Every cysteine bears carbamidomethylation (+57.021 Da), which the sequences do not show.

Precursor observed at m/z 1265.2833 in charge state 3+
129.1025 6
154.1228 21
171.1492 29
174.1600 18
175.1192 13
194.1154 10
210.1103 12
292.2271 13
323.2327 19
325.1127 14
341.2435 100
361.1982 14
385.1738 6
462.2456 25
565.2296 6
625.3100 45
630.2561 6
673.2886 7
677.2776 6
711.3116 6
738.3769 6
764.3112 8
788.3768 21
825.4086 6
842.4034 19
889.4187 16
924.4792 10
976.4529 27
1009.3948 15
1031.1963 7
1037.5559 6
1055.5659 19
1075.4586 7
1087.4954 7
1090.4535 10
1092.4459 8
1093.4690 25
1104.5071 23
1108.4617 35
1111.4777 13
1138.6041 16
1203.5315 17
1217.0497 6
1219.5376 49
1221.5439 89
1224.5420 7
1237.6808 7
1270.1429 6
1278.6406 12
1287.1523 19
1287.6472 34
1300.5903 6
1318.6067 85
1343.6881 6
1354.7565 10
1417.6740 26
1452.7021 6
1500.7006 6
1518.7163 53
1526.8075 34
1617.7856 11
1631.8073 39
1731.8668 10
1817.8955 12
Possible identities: {"TDYPGTENMVIPTVVGGGSTSVITVVDQSTYYTWR": "99%"}
Formula: C168H257N41O57S
Mass error: +2.3 ppm
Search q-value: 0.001
Protein match: Secreted beta-glucosidase SUN41 (SUN41, Q59NP5)
Measured neutral mass: 3792.828 Da
Order not fixed by the main ion series: T1-E7, N8-M9, T13-V14, G16-T20, S21-V22, I23-T24
What each peak is: b11 (1221.5439) | b12 (1318.6067) | b14 (1518.7163) | y9 (1219.5376) | y4 (625.3100) | y13 (1631.8073) | b10 (1108.4617) | y24++ isotope (1287.6472) | y7 (976.4529) | y11 (1417.6740) | y3 (462.2456) | y8 (1104.5071) | y5 (788.3768) | y24++ (1287.1523) | b11-H2O (1203.5315) | y6 (889.4187) | b9 (1009.3948) | y2 (361.1982) | y1 (175.1192) | y24-NH3++ (1278.6406) | y15 (1817.8955) | b15 (1617.7856) | b10-H2O (1090.4535) | b7 (764.3112) | y25++ (1343.6881) | b12-H2O (1300.5903) | b14-H2O (1500.7006) | int. PGTE (385.1738) | int. PGTENM (630.2561)

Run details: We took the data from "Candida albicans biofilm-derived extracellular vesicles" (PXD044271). Taxonomy: Candida albicans. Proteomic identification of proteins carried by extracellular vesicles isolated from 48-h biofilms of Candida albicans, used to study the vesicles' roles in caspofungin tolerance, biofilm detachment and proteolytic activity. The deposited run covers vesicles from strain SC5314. Recorded for this sample: strain: SC5314; material: biofilm-derived extracellular vesicles; medium: RPMI 1640 with HEPES; time: 48 h biofilm growth. Protein digestion was performed with trypsin. Data acquired on Q Exactive HF.